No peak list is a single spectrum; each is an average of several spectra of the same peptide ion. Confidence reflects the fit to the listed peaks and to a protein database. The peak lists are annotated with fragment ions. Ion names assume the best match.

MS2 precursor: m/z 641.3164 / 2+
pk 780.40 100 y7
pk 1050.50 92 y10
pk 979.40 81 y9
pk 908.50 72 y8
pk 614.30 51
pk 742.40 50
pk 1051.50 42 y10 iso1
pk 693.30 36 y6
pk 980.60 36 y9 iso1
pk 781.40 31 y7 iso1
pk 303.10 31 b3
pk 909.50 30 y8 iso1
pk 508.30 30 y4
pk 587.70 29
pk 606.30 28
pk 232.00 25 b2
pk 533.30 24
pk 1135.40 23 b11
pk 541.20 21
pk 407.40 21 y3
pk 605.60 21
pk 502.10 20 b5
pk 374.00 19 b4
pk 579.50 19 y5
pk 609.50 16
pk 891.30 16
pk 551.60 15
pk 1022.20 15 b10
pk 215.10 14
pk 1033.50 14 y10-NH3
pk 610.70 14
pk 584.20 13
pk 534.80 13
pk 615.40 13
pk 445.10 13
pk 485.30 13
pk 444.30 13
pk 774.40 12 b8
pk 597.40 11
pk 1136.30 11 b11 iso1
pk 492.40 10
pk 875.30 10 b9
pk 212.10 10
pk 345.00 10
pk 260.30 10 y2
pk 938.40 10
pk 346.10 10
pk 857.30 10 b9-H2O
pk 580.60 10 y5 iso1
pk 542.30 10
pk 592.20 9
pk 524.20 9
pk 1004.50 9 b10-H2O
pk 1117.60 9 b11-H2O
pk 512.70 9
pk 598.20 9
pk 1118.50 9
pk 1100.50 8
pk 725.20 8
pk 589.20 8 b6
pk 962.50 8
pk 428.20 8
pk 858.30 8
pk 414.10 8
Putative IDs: {"AC(cam)AAQSNATFLK": "confident"}
Mods: carbamidomethylation on C2
Matched intensity: 60%
Backbone bonds with an ion: 10 of 11
Stretches of unproven order: A1-C2

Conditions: Organism(s): Schizosaccharomyces pombe. Method used for fragmentation: CID. Fragments were measured at unit resolution, so match them within 0.5 m/z.